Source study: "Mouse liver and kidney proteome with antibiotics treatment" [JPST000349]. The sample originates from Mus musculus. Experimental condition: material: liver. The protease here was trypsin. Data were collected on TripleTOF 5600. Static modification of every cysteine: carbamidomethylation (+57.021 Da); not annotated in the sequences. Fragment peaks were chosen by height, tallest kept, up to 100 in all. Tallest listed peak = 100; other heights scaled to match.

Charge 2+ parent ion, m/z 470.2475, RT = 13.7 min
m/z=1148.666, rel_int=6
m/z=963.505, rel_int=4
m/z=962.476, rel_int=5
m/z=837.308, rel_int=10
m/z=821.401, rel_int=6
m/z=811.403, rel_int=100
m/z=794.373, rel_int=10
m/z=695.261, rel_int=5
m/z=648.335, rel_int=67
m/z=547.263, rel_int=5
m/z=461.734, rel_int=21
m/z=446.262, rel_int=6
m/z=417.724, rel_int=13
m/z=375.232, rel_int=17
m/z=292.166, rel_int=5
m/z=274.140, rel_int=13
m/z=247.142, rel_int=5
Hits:
#1 KYGTDLSR [0.90]
Modified residues: none
Calculated monoisotopic mass: 938.4821 Da
Precursor error: -1.8 ppm
Share of listed intensity explained: 74%
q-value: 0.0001
Source protein: Sodium/potassium-transporting ATPase subunit alpha-1 (Atp1a1, Q8VDN2)
Stretches of unproven order: G3-D5, L6-R8
Annotation:
| m/z | ion |
|---|---|
| 292.17 | b2 |
| 375.23 | y3 |
| 461.73 | prec-NH3++ |
| 648.34 | y6 |
| 794.37 | y7-NH3 |
| 811.40 | y7 |